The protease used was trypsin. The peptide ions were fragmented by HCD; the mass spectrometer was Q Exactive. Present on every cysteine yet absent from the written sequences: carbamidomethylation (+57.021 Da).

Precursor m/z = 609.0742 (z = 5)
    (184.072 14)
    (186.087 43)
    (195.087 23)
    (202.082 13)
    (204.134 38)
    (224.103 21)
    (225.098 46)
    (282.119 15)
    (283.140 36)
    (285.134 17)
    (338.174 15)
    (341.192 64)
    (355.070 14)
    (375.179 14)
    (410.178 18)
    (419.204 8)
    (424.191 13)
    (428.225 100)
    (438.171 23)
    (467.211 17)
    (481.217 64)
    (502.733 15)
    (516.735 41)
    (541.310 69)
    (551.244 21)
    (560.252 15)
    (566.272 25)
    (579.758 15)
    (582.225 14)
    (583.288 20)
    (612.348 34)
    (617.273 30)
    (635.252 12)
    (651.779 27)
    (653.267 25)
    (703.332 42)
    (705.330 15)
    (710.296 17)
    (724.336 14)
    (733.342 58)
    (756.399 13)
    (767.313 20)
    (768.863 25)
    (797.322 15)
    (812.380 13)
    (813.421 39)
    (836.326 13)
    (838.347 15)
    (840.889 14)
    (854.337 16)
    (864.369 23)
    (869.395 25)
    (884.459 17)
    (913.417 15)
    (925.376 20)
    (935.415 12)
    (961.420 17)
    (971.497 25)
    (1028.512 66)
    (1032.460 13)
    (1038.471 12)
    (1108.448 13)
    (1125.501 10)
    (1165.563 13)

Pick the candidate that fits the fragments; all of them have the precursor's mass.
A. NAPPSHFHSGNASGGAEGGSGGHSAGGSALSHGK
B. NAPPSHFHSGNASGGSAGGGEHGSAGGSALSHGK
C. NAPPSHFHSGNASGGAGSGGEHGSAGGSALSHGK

Answer: B
Match counts for b and y ions: 18 for A, 21 for B and 19 for C.

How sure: strong
Interpreted peaks:
184.07	int(SGG-H2O)
186.09	b2+
195.09	int(HG)
202.08	int(SGG)
204.13	y2+
225.10	int(SH)
282.12	int(HSG)
283.14	b3+
285.13	int(HF)
341.19	y3+
419.20	int(PPSH)
428.23	y4+
516.74	b10++
541.31	y5+
566.27	int(PPSHF)
583.29	y13++
612.35	y6+
703.33	int(PPSHFH)
724.34	y17-H2O++
733.34	y17++
756.40	y8+
768.86	y18++
812.38	y19++
813.42	y9+
840.89	y20++
869.40	y21++
884.46	y10+
971.50	y11+
1028.51	y12+
1032.46	b10+
1165.56	y13+